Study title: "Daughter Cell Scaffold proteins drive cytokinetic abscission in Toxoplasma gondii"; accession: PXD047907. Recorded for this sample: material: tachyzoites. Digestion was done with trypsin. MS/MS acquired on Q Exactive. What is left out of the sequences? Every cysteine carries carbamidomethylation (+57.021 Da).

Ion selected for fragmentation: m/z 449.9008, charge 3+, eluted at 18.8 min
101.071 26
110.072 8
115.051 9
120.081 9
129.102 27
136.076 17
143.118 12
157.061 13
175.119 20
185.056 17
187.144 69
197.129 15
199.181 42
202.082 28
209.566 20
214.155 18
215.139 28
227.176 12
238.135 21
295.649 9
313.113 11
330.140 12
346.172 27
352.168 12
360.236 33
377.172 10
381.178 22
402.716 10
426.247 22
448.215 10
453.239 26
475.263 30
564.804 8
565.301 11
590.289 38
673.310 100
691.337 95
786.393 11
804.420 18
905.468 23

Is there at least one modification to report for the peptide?
Yes. Mods: deamidation on N8.

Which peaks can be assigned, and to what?
175.12 [y1 +R]; 360.24 [y3 +KG]; 475.26 [y4 +D]; 238.14 [y4^2+]; 590.29 [y5 +N[+0.9840]]; 295.65 [y5^2+]; 691.34 [y6 +T]; 346.17 [y6^2+]; 804.42 [y7 +I]; 402.72 [y7^2+]; 905.47 [y8 +T]; 453.24 [y8^2+]; 202.08 [b2 +SN]; 330.14 [b3 +Q]; 564.80 [y10-H2O^2+]; 565.30 [y10-NH3^2+]; 185.06 [b2-NH3]; 313.11 [b3-NH3]; 187.14 [int(IT-CO)]; 197.13 [int(IT-H2O)]; 215.14 [int(IT)]; 101.07 [Imm-Q]

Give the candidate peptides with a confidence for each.
SNQITITN[+0.9840]DKGR
Conf.: 0.99

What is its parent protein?
Heat shock protein HSP70 (TGGT1_273760, A0A125YP12), residues 500 to 511.

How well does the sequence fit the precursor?
Calculated m/z 449.9003 implies an error of +1.2 ppm.

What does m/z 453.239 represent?
The ion y8^2+ accounts for m/z 453.239: the last 8 residues (TITNDKGR), charge 2+.

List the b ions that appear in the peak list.
b2 and b3.